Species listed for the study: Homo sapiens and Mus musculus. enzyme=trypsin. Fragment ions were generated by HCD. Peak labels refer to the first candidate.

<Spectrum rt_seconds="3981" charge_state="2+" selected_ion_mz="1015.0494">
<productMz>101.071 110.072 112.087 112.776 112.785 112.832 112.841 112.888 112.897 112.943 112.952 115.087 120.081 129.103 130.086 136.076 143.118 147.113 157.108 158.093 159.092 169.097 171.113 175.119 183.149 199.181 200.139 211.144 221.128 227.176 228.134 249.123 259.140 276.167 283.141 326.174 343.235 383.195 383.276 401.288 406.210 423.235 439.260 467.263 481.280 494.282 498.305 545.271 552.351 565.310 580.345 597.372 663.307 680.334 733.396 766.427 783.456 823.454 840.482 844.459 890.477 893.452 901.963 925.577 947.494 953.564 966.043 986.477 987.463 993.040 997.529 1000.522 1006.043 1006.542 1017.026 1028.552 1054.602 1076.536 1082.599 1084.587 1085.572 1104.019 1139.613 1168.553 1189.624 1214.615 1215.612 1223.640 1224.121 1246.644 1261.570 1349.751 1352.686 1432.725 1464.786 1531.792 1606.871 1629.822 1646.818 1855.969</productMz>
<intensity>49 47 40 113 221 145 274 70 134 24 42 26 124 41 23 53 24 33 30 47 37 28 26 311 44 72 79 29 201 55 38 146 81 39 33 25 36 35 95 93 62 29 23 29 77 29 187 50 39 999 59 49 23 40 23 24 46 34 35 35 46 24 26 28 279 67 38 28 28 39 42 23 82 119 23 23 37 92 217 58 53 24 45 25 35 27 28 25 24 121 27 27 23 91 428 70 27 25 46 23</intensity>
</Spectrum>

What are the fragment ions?
175.119 (y1) | 276.167 (y2) | 423.235 (y3) | 565.310 (y5) | 680.334 (y6) | 890.477 (y8) | 947.494 (y9) | 1076.536 (y10) | 1189.624 (y11) | 1246.644 (y12) | 1432.725 (y13) | 1531.792 (y14) | 1646.818 (y15) | 901.963 (y16(2+)) | 227.176 (b2) | 383.276 (b3) | 498.305 (b4) | 597.372 (b5) | 783.456 (b6) | 840.482 (b7) | 953.564 (b8) | 1082.599 (b9) | 1139.613 (b10) | 1349.751 (b12) | 1464.786 (b13) | 1606.871 (b15) | 157.108 (y1-H2O) | 158.093 (y1-NH3) | 259.140 (y2-NH3) | 406.210 (y3-NH3) | 663.307 (y6-NH3) | 893.452 (y16-NH3(2+)) | 481.280 (b4-NH3) | 580.345 (b5-NH3) | 766.427 (b6-NH3) | 823.454 (b7-NH3) | 199.181 (a2) | 1054.602 (a9) | 1006.043 (parent-H2O(2+)) | 1006.542 (parent-NH3(2+)) | 143.118 (internal-GI-CO) | 171.113 (internal-GI) | 183.149 (internal-PI-CO) | 211.144 (internal-PI) | 221.128 (internal-FT-CO) | 249.123 (internal-FT) | 383.195 (internal-GPID) | 112.087 (R-NH3 immonium) | 120.081 (F immonium) | 159.092 (W immonium)

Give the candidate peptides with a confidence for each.
LIRDVWGIEGPIDAAFTR
ID confidence: very high

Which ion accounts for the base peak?
Ion y5 is the peak at m/z 565.310: the last 5 residues (AAFTR), charge 1+.